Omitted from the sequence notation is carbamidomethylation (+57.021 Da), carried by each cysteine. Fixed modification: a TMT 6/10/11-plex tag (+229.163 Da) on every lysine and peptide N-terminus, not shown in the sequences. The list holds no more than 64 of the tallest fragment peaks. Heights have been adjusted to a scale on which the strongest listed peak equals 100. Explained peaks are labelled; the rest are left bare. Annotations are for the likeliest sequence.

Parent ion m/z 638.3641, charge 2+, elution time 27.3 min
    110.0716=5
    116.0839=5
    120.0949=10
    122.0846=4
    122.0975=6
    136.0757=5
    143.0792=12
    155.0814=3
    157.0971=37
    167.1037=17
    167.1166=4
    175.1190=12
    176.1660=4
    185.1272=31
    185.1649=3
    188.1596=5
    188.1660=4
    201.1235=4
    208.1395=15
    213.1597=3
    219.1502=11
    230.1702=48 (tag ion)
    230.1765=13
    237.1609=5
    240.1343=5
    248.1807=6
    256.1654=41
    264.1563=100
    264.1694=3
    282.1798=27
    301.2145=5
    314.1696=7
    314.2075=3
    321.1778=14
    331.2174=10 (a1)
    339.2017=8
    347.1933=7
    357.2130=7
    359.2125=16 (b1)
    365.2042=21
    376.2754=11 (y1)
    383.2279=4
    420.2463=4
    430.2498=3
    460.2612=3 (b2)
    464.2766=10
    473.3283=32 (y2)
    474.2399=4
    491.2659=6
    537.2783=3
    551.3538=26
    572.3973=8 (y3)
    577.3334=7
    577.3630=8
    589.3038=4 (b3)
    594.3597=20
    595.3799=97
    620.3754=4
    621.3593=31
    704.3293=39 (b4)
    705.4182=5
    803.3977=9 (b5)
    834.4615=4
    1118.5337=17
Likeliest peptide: ETEDVPK
Confidence: high, 90%
Runners-up: none close
Modified residues: only the fixed ones
Theoretical neutral mass: 1274.7124 Da
Precursor mass error: +1.0 ppm
Intensity explained: 20%
Cleavages seen: 6 of 6
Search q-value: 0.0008
Protein match: mRNA cap guanine-N(7) methyltransferase (RNMT, O43148)
Residues: 108-114
Species: Homo sapiens
Observed mass: 1274.714 Da
Residues whose order the peaks leave open: none

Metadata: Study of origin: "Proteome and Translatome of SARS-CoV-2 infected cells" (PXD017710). The sample was prepared from Homo sapiens. The sample: run type: fraction series; material: cells; fraction: 1. Digestion protease: trypsin. The mass spectrometer used was Q Exactive HF, with HCD as the fragmentation method.